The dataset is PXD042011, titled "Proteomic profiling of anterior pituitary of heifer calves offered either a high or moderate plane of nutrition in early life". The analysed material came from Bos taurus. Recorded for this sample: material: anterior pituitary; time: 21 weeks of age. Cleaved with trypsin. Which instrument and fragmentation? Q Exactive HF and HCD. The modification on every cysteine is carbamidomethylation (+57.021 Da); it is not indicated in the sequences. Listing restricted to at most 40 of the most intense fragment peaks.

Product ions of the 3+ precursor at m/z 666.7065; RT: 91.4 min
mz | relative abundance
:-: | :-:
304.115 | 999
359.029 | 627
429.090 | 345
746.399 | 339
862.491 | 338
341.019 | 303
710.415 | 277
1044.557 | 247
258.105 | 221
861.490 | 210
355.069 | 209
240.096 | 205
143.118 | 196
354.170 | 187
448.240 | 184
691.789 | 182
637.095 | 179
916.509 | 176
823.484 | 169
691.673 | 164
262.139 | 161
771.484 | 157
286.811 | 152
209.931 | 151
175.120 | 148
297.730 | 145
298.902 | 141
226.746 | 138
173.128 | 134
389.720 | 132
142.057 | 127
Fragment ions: 262.139 is y2; 448.240 is y4; 710.415 is b8; 746.399 is y7; 916.509 is y9; 1044.557 is y11
Candidate sequences: {"QLAVLGAGLMGAGIAQVSVDK": 0.90}
PTMs: none
Formula: C87H152N24O27S
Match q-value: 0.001
Neutral mass: 1997.098 Da
Order taken from the database: Q1-G8, L9-M10, G11-A12, G13-I14, A15-V17, S18-V19, D20-K21